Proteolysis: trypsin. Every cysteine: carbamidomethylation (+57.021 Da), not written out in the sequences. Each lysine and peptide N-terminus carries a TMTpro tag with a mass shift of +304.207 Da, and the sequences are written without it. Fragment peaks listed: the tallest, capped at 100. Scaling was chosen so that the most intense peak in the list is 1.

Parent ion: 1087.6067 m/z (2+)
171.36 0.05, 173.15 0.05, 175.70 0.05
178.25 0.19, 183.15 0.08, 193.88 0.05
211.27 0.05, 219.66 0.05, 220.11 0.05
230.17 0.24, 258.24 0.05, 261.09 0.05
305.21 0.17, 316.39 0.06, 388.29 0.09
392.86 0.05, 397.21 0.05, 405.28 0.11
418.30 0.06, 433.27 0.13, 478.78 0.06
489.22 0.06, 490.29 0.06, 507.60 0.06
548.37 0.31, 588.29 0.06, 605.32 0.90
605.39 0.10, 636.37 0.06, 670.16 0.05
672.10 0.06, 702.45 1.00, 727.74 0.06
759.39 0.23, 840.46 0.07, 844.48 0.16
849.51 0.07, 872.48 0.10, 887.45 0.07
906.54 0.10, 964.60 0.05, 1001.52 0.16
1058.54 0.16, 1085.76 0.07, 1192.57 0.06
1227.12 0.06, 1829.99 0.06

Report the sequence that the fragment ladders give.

In neutral form, the 2+ precursor at m/z 1087.6067 has a mass of 2173.199 Da.

y series | from C-terminus | start H2O + H+ (19.018):
y2 548.37: +529.35 = possibly K(+304.21) + P (order not shown)
y3 605.39: +57.02 = G
y4 702.45: +97.06 = P
y5 849.51: +147.06 = F
y6 906.54: +57.03 = G
Last y -> MH+ (whole peptide): 1267.67 = a gap, not read here

Stepping through the b ions from the N-terminus, beginning from a proton (1.007):
b1 433.27: +432.26 = Q with the terminal +304.21
b2 490.29: +57.02 = G
b3 605.32: +115.03 = D
b5 759.39: +154.07 = possibly G + P (order not shown)
b6 872.48: +113.09 = L/I
b7 1001.52: +129.04 = E
b8 1058.54: +57.02 = G

b 1058.54 plus y 906.54 differs from the neutral mass plus two protons by 210.13 = possibly L/I + P (order not shown)

Reading, N- to C-terminus: QGD[154.07]LEG[210.13]GFPG[529.35] (unresolved stretches are given as masses). Read L as L or I.

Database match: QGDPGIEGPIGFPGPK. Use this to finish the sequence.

The gap of 154.07 is PG, calculated 154.074.
The gap of 210.13 is PI, calculated 210.137.
The gap of 529.35 is PK(+304.21), calculated 529.355.
Total: 2173.203 Da calculated, 2173.199 Da from the precursor.

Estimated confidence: 99%
Peak annotations:
intact tag: 305.21
internal-PGIE: 397.21
a1: 405.28
b1: 433.27
b2: 490.29
y2: 548.37
b3-NH3: 588.29
b3: 605.32
y3: 605.39
y4: 702.45
b5: 759.39
a6: 844.48
y5: 849.51
b6: 872.48
y6: 906.54
b7: 1001.52
b8: 1058.54